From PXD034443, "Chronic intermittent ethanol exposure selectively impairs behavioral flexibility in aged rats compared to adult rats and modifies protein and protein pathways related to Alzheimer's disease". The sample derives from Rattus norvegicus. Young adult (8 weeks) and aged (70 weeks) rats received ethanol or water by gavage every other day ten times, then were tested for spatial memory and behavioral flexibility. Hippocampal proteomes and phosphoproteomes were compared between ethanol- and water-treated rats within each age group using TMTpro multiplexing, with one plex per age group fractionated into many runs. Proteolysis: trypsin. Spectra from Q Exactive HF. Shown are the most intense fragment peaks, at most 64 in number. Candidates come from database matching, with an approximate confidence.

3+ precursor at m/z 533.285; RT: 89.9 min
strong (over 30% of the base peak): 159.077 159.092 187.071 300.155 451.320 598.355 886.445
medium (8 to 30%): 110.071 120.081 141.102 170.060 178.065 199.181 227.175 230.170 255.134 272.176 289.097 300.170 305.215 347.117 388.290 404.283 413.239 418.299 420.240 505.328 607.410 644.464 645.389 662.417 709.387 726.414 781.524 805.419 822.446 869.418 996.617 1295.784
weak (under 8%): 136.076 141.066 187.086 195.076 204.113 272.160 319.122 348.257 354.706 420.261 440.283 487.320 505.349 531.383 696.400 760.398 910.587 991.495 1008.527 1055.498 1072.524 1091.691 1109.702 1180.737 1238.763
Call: DALLLWC[+57.0215]QM[+15.9949]K[+304.2071], high, 99%
Modified residues: carbamidomethylation on C7, oxidation on M9 and a TMTpro tag on K10; Theoretical neutral mass: 1596.8329 Da; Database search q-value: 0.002
Matched peaks: 451.320 y1, 598.355 y2, 726.414 y3, 886.445 y4, 1072.524 y5, 187.071 b2, 300.155 b3, 413.239 b4, 662.417 y3-CH4SO, 709.387 y3-NH3, 822.446 y4-CH4SO, 869.418 y4-NH3, 1008.527 y5-CH4SO, 1055.498 y5-NH3, 159.077 a2, 272.160 a3, 199.181 int. LL-CO, 227.175 int. LL, 272.176 int. LW-CO, 289.097 int. C[+57.0215]Q, 300.170 int. LW, 319.122 int. WC[+57.0215]-CO, 347.117 int. WC[+57.0215], 159.092 Imm-W, 305.215 cleaved tag